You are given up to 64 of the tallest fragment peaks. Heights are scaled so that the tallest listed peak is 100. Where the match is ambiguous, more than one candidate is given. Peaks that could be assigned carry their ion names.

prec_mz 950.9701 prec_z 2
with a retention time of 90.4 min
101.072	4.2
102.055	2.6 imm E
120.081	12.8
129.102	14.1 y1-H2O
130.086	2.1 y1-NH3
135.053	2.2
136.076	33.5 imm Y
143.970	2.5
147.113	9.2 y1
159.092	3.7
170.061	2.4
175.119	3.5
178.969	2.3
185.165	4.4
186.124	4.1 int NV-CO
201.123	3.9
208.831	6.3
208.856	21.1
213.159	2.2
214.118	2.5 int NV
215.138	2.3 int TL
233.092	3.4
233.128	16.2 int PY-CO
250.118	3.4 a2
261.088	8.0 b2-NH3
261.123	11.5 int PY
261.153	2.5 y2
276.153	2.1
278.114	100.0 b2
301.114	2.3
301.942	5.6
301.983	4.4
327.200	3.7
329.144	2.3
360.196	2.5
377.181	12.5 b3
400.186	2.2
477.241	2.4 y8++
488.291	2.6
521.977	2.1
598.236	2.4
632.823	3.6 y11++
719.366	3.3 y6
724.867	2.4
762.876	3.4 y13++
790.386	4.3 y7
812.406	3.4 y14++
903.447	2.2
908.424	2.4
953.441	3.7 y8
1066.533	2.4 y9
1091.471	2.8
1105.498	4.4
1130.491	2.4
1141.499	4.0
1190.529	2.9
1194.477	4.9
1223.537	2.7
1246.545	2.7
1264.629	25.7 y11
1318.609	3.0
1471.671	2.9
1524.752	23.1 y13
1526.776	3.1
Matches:
1) YNVPYPTLYAIESENK, 99%
Elemental formula: C88H129N19O28
Theoretical neutral mass: 1899.9254 Da
Precursor mass error: +0.1 ppm
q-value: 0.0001
Neutral mass: 1899.926 Da
Order not fixed by the main ion series: Y1-N2, P4-Y5, P6-T7, I11-E14

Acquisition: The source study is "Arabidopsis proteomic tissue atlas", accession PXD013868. This one is from Arabidopsis thaliana. Digestion was done with trypsin. Instrument used: Q Exactive HF. Fragmentation used: HCD.